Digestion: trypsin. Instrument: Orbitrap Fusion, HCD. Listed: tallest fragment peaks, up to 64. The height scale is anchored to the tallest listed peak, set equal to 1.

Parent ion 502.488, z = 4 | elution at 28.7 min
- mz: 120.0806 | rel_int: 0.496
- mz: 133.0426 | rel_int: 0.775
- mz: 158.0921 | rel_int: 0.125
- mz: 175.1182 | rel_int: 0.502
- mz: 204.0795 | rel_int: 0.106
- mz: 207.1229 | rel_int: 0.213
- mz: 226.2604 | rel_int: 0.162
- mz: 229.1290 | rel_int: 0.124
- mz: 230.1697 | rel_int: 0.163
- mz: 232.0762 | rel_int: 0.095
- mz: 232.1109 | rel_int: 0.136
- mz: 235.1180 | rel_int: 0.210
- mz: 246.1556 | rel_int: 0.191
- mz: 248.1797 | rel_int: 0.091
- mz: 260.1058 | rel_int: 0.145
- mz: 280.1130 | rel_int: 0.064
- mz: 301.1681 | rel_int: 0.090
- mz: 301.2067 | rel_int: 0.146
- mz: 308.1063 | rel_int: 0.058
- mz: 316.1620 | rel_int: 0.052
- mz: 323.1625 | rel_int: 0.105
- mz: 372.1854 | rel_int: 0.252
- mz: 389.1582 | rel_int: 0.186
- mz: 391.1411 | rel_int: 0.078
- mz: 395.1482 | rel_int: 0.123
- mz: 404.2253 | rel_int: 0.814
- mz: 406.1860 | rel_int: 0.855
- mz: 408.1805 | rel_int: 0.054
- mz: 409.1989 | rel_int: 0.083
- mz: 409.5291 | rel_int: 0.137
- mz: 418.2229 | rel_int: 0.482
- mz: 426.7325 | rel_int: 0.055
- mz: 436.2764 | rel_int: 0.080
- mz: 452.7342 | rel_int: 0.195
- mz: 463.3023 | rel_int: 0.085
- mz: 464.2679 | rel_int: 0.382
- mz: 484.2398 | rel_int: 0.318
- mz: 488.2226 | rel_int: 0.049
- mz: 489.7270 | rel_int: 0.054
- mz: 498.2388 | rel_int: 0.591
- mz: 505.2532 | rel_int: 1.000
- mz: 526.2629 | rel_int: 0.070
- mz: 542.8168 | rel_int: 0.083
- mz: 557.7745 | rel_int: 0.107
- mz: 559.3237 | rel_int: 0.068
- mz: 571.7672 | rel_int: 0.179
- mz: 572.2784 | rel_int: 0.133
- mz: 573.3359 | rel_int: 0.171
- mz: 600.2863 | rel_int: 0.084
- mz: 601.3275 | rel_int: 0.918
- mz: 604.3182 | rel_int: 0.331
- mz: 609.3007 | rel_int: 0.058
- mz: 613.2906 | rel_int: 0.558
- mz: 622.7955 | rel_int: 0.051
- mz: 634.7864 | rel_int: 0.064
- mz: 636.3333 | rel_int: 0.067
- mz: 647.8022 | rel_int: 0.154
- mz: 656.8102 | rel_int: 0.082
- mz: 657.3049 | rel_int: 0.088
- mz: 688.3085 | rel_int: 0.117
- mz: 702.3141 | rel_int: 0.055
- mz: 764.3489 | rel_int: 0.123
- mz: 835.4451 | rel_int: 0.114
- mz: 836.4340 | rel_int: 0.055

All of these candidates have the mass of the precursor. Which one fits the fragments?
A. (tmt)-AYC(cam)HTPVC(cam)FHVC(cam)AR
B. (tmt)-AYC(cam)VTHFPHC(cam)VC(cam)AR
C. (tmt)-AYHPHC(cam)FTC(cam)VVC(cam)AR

(tmt)-AYHPHC(cam)FTC(cam)VVC(cam)AR, labeled C.

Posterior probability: 99%
Fragment ions: imm. F = 120.0806 | imm. C(cam) = 133.0426 | y1-NH3+ = 158.0921 | y1+ = 175.1182 | C(cam)A-CO internal = 204.0795 | HP-CO internal = 207.1229 | y2-NH3+ = 229.1290 | tag ion = 230.1697 | C(cam)A internal = 232.0762 | C(cam)V-CO internal = 232.1109 | HP internal = 235.1180 | y2+ = 246.1556 | C(cam)V internal = 260.1058 | C(cam)F-CO internal = 280.1130 | b3++ = 301.1681 | b1+ = 301.2067 | C(cam)F internal = 308.1063 | y3-NH3+ = 389.1582 | PHC(cam) internal = 395.1482 | y3+ = 406.1860 | b5++ = 418.2229 | a2+ = 436.2764 | b2+ = 464.2679 | y4-NH3+ = 488.2226 | b6++ = 498.2388 | y4+ = 505.2532 | b7++ = 571.7672 | a3+ = 573.3359 | b3+ = 601.3275 | y5+ = 604.3182 | b8-H2O++ = 613.2906 | b9++ = 702.3141 | y6+ = 764.3489 | b5+ = 835.4451